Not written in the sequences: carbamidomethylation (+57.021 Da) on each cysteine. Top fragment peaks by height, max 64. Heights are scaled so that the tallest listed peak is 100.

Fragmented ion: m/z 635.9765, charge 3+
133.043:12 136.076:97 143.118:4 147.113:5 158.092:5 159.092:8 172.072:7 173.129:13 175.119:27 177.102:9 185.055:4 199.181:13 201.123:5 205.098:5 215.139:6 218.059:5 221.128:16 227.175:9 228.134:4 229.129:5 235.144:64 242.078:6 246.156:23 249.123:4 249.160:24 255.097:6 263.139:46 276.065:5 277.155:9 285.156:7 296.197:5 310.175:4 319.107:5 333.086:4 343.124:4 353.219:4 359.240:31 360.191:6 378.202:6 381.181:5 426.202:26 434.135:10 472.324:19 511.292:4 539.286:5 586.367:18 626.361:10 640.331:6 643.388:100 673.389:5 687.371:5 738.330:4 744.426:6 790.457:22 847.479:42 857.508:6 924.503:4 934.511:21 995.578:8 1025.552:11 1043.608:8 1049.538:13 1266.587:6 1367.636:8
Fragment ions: 175.119: y1 +R, 246.156: y2 +A, 359.240: y3 +L, 472.324: y4 +L, 586.367: y5 +N, 643.388: y6 +G, 790.457: y7 +F, 847.479: y8 +G, 934.511: y9 +S, 1049.538: y10 +D, 1266.587: y12 +GC, 1367.636: y13 +T, 263.139: b2 +YV, 426.202: b3 +Y, 539.286: b4 +I, 640.331: b5 +T, 158.092: y1-17, 229.129: y2-17, 626.361: y6-17, 235.144: a2, 511.292: a4, 172.072: int GN, 177.102: int GF-28, 205.098: int GF, 215.139: int IT, 218.059: int GC, 228.134: int NL, 249.160: int YI-28, 276.065: int CD, 277.155: int YI, 285.156: int GNL, 319.107: int TGC, 333.086: int GCD, 360.191: int YIT-18, 378.202: int YIT, 434.135: int TGCD, 133.043: Imm-C(cam), 136.076: Imm-Y
Interpretation: YVYITGCDSGFGNLLAR
Conf.: 99%
Elemental formula: C85H128N22O26S | Calculated monoisotopic mass: 1904.9091 Da | Mass error: -0.7 ppm | Matched intensity: 81% | Backbone bonds with an ion: 14 of 16 | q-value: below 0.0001 | Taxon: Dicentrarchus labrax | Observed mass: 1904.908 Da | Order taken from the database: Y1-V2, G6-C7
Likely also present: LLSVLAGLVQEK/2 at m/z 635.39, with 147.113: y1, 227.175: b2, 673.389: y6, 744.426: y7, 857.508: y8, 1043.608: y10

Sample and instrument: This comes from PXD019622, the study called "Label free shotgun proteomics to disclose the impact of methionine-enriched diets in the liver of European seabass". Taxonomy: Dicentrarchus labrax. The sample: material: liver; time: 85 days of feeding. The protein sample was treated with trypsin for digestion. Spectra from Q Exactive.